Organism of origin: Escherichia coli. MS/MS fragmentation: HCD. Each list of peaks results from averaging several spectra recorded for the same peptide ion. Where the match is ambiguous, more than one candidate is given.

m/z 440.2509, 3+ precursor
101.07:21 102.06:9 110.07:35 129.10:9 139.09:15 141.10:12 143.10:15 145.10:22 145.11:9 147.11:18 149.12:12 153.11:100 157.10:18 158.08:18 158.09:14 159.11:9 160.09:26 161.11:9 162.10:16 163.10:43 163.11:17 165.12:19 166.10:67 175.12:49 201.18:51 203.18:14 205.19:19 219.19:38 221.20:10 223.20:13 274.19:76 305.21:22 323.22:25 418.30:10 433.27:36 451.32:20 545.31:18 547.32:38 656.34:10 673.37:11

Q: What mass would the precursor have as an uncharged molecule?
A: With 1.00728 as the proton mass, (m/z − 1.00728) × 3 = 1317.731 Da.

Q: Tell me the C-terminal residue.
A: Arginine, symbol R.

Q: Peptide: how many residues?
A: It contains 9 residues.

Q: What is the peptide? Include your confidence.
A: [iTRAQ8plex]-QNVQGVDVR
Confidence: 99%
Lower-ranked matches: n/a

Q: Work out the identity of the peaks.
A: imm(Q) (101.07), y1-NH3 (158.09), y1 (175.12), y2 (274.19), tag ion (305.21), b1 (433.27), y5 (545.31), b2 (547.32), y6-NH3 (656.34), y6 (673.37)